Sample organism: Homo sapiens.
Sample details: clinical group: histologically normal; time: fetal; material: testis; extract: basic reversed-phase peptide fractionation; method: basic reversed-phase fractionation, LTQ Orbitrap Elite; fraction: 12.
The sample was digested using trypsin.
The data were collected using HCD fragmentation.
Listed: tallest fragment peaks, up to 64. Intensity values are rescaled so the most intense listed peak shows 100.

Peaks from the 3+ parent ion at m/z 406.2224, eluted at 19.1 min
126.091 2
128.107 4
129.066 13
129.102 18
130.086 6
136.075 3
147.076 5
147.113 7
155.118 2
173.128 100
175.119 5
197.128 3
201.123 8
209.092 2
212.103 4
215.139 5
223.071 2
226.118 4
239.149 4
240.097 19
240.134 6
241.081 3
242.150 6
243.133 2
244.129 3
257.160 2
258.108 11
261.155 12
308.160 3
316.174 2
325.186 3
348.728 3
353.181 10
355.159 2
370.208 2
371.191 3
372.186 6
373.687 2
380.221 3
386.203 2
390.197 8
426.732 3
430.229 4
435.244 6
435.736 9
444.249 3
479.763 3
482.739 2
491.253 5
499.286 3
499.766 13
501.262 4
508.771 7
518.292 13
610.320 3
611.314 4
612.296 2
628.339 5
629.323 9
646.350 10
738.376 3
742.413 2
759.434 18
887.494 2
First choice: SLEQLQKENK
Estimated confidence: 99%
Modified residues: none
Formula: C51H89N15O19
Error: -0.4 ppm
Matched intensity: 76%
Backbone bonds with an ion: 8 of 9
Species: Homo sapiens
Precursor neutral mass: 1215.645 Da
Stretches of unproven order: S1-L2
Ion assignments:
- 147.113: y1
- 261.155: y2
- 390.197: y3
- 518.292: y4
- 646.350: y5
- 759.434: y6
- 380.221: y6++
- 887.494: y7
- 444.249: y7++
- 508.771: y8++
- 201.123: b2
- 129.102: y1-H2O
- 130.086: y1-NH3
- 244.129: y2-NH3
- 372.186: y3-H2O
- 501.262: y4-NH3
- 628.339: y5-H2O
- 629.323: y5-NH3
- 742.413: y6-NH3
- 435.244: y7-H2O++
- 435.736: y7-NH3++
- 499.766: y8-H2O++
- 173.128: a2
- 215.139: LE-CO internal
- 240.097: EQ-H2O internal
- 242.150: QL internal
- 243.133: LE internal
- 257.160: QK internal
- 258.108: EQ internal
- 353.181: LEQ-H2O internal
- 370.208: QLQ internal
- 371.191: LEQ internal
- 386.203: QKE internal
- 499.286: LQKE internal